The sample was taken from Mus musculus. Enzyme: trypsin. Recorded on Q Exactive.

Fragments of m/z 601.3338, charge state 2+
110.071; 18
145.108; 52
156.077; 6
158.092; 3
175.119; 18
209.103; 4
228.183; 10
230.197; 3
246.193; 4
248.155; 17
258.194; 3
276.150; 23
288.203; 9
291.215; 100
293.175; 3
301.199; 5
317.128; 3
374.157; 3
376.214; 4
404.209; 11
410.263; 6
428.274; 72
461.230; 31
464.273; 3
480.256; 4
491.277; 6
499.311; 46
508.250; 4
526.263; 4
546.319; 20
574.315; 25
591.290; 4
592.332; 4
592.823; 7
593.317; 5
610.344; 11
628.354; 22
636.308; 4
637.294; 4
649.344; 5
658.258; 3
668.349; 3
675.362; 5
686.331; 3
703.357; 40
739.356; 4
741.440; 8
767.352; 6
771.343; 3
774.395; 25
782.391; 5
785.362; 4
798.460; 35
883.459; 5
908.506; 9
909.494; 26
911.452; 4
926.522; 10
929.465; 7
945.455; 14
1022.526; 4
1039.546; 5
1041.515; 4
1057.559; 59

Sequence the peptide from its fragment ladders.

Precursor m/z 601.3338, charge 2+, neutral mass 1200.653 Da.

From the C-terminus, the y series, with water plus one proton (19.018) as its origin:
y1 291.215: +272.197 = K(+144.10)
y2 428.274: +137.059 = H
y3 499.311: +71.037 = A
y4 628.354: +129.043 = E
y5 741.440: +113.086 = L/I
y6 798.460: +57.020 = G
y7 926.522: +128.062 = Q
Whole peptide (MH+) minus the last y ion: 275.14 = M with the terminal +144.10

b ions, from the N-terminus, starting at a proton (1.007):
b1 276.150: +275.143 = M with the terminal +144.10
b2 404.209: +128.059 = Q
b3 461.230: +57.021 = G
b4 574.315: +113.085 = L/I
b5 703.357: +129.042 = E
b6 774.395: +71.038 = A
b7 911.452: +137.057 = H
Gap between the last b ion and the whole peptide (MH+, less water): 272.20 = K(+144.10)

The peptide matched here is [iTRAQ4plex]-MQGLEAHK[iTRAQ4plex]; its mass is calculated as 1200.653 Da. The masses do not tell L from I, so that choice is not read from the ladders.

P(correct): 99%
Fragment annotation:
- y1, 291.22
- y2, 428.27
- tag ion, 145.11
- y3, 499.31
- b5, 703.36
- y6, 798.46
- b3, 461.23
- y7-NH3, 909.49
- b4, 574.32
- b6, 774.40
- b1, 276.15
- y4, 628.35
- a4, 546.32
- imm(H), 110.07
- a1, 248.16
- b2, 404.21
- y4-H2O, 610.34
- y7, 926.52
- y7-H2O, 908.51
- y5, 741.44
- precursor-NH3(2+), 592.82
- y2-H2O, 410.26
- a5, 675.36
- a7, 883.46
- a2, 376.21
- precursor-H2O(2+), 592.33
- b7, 911.45
- int AH, 209.10
- b5-NH3, 686.33